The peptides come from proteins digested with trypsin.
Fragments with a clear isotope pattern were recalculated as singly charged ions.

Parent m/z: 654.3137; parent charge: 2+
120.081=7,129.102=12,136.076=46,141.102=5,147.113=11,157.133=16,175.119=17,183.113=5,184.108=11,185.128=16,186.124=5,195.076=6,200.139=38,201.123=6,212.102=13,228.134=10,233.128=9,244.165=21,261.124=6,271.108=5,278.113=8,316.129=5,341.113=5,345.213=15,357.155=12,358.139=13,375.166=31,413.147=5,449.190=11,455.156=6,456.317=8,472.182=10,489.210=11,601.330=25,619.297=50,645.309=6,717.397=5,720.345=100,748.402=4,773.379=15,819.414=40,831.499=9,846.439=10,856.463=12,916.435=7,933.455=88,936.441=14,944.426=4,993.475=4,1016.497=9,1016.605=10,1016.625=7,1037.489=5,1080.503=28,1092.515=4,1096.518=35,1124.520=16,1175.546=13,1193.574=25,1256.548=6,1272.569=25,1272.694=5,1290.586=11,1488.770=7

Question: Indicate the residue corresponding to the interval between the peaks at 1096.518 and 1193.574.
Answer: Observed difference: 97.056. Matching residue: proline (P). Residue mass: 97.053.

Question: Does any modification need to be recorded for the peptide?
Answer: Yes, it is modified: carbamidomethylation on C9.

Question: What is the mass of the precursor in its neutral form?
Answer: With 1.00728 as the proton mass, (m/z − 1.00728) × 2 = 1306.613 Da.

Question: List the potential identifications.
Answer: NPYNVTGIC[Carbamidomethyl]NR (almost certain)

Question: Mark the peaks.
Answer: 136.076 immonium Y; 175.119 y1; 183.113 int(VT-H2O); 184.108 a2; 195.076 b2-NH3; 201.123 int(VT); 212.102 b2; 233.128 int(PY-CO); 261.124 int(PY); 278.113 int(YN); 357.155 b3-H2O; 358.139 b3-NH3; 375.166 b3; 449.190 y3; 472.182 b4-NH3; 489.210 b4; 619.297 y5; 645.309 precursor-H2O^2; 720.345 y6; 819.414 y7; 916.435 y8-NH3; 933.455 y8; 1096.518 y9; 1193.574 y10

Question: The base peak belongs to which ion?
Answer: The ion at m/z 720.345 is y6, corresponding to the last 6 residues (TGICNR), charge 1+.

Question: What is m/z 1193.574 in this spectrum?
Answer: The peak at m/z 1193.574 is y10: the last 10 residues (PYNVTGICNR), charge 1+.

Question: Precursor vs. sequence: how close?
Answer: The calculated m/z comes out at 654.3117, for an error of +3.1 ppm.

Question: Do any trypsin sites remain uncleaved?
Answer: Missed cleavages: none.